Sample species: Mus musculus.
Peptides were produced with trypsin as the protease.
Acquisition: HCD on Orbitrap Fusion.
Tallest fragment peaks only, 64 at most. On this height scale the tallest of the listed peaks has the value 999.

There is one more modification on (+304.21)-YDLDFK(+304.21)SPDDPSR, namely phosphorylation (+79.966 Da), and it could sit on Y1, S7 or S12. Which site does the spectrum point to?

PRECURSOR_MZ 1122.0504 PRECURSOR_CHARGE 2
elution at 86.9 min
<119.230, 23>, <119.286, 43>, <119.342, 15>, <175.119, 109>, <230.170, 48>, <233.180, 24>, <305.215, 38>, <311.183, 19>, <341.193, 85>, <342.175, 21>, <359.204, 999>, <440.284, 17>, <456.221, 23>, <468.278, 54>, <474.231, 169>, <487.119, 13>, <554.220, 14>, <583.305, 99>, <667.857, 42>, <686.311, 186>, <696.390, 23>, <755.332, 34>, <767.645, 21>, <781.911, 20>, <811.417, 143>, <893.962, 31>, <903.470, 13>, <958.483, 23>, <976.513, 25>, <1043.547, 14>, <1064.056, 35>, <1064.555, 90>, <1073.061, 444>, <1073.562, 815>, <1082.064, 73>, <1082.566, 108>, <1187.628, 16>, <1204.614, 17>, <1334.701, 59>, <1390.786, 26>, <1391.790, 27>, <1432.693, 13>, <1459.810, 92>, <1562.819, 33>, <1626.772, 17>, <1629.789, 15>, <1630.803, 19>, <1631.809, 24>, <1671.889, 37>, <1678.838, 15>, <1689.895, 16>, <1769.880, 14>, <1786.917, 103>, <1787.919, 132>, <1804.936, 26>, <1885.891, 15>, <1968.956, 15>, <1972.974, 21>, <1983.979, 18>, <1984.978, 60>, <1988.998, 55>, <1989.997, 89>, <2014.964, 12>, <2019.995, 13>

A modification at S7 accounts for y3 at 359.204, y4 at 474.231 and y6 at 686.311, whereas one at S12 does not. b1 at 468.278, b2 at 583.305 and b4 at 811.417 can be explained by S7 but not by Y1. S7 is the modified position, so the peptide reads (+304.21)-YDLDFK(+304.21)S(+79.97)PDDPSR.

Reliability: 0.99
Peak assignments:
175.119	y1
359.204	y3
474.231	y4
686.311	y6
1432.693	y9
468.278	b1
583.305	b2
696.390	b3
811.417	b4
958.483	b5
1390.786	b6
1769.880	b9
341.193	y3-18
342.175	y3-17
456.221	y4-18
755.332	y7-98
1187.628	y8-98
1334.701	y9-98
667.857	y9-98^2
1562.819	y11-98
781.911	y11-98^2
1459.810	b7-98
1671.889	b9-98
1786.917	b10-98
893.962	b10-98^2
440.284	a1
1073.061	parent-98^2
305.215	intact tag
1073.562	parent-98^2 M+1
1391.790	b6 M+1
1787.919	b10-98 M+1